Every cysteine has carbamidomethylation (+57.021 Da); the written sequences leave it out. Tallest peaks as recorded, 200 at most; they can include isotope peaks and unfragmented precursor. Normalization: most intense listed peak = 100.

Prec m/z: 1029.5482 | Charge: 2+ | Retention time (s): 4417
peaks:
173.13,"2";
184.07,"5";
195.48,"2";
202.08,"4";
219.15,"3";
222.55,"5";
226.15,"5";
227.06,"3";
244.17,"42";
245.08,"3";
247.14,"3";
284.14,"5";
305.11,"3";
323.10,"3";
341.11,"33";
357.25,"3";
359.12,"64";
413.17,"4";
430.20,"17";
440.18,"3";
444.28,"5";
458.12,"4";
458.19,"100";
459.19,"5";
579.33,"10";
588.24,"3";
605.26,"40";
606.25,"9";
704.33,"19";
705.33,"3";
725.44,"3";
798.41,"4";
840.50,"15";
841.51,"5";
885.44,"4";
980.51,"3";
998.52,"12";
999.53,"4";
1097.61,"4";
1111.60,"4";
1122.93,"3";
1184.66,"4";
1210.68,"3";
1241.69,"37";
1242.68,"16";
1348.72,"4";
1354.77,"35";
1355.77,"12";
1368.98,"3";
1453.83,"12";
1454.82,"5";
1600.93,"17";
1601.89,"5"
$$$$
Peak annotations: {"244.17": "y2 +PK", "357.25": "y3 +L", "444.28": "y4 +S", "840.50": "y7 +PWI", "1241.69": "y11", "1354.77": "y12 +I", "1453.83": "y13 +V", "245.08": "b2 +[+27.9949]-ES", "359.12": "b3 +N", "458.19": "b4 +V", "605.26": "b5 +F", "704.33": "b6 +V", "226.15": "y2-H2O", "725.44": "y6-H2O", "227.06": "b2-H2O", "341.11": "b3-H2O", "440.18": "b4-H2O", "184.07": "SN-H2O internal", "202.08": "SN internal", "219.15": "VF-CO internal", "247.14": "VF internal", "284.14": "PW internal", "459.19": "b4 isotope", "705.33": "b6 isotope", "841.51": "y7 isotope", "1242.68": "y11 isotope"}
Call: [+27.9949]-ESNVFVIGSEKPWISLPK
How sure: fairly confident
Also possible: none
Modified residues: formylation on the N-terminus | Mass error: -0.7 ppm | Explained intensity: 75% | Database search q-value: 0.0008 | Protein match: 40S ribosomal protein S4 (SMACR_05267, A0A8S9A292) | Protein positions: 222-239 | Taxon: Sordaria macrospora

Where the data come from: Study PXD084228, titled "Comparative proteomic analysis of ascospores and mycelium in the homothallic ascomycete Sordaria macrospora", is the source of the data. Sample origin: Sordaria macrospora. The study compares the proteomes of wild-type Sordaria macrospora sexual spores (ascospores) and vegetative mycelium to understand spore stress resistance. Three biological replicates per stage were analysed by label-free quantitative LC-MS after gel fractionation of each sample. Conditions of this sample: genotype: wild type; medium: SWG medium. Cleaved with trypsin. Instrument: Q Exactive HF, HCD.